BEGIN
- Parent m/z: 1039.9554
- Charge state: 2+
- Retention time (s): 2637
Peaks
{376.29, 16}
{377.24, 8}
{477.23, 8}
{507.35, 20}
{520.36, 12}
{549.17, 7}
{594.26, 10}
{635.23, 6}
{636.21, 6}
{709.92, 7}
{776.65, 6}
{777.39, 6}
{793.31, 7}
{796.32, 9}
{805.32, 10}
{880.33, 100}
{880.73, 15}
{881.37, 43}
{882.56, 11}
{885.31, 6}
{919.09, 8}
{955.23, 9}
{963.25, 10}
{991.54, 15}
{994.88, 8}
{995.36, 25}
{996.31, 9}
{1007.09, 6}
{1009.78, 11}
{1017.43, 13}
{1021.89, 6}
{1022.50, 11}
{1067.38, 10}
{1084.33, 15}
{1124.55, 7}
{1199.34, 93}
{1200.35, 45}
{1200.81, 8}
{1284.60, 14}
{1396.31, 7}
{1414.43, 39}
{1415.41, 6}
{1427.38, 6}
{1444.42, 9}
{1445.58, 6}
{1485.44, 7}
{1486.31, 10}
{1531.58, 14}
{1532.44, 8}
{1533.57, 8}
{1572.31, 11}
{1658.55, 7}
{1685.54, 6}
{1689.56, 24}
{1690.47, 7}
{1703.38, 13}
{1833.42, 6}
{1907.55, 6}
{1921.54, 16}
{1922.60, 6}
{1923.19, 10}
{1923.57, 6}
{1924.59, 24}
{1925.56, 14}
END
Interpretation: [TMT6plex]-C[Carbamidomethyl]SASC[Carbamidomethyl]C[Carbamidomethyl]EDSQASMK[TMT6plex], probability 99%
Error: +0.9 ppm
Cleavages seen: 13 of 13
From protein: Protein FAM136A (FAM136A, Q96C01)
Residues: 35-48
Organism: Homo sapiens
Neutral mass: 2077.896 Da
Order not fixed by the main ion series: none
Fragment annotation: 880.33 -> y6, 1199.34 -> b8, 1200.35 -> b8 isotope, 1414.43 -> b10, 995.36 -> y7, 1689.56 -> y13, 507.35 -> y2, 376.29 -> y1, 1084.33 -> b7, 1531.58 -> y11, 1284.60 -> y9, 1703.38 -> b13, 520.36 -> a3, 1572.31 -> b12, 594.26 -> y3, 955.23 -> b6, 1444.42 -> y10, 996.31 -> y7 isotope, 1532.44 -> y11 isotope, 477.23 -> b2, 1396.31 -> b10-H2O, 793.31 -> y5, 1124.55 -> y8, 1485.44 -> b11, 1690.47 -> y13 isotope, 777.39 -> b5-H2O, 635.23 -> b4, 1415.41 -> b10 isotope, 1427.38 -> y10-NH3, 1445.58 -> y10 isotope, 1685.54 -> b13-H2O

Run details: The study's record names Homo sapiens and Bos taurus. Sample conditions: strain: HEK293T; material: cells. Peptides were produced with trypsin as the protease. Measured on Orbitrap Fusion Lumos (CID). Fragments were measured at unit resolution, so match them within 0.5 m/z.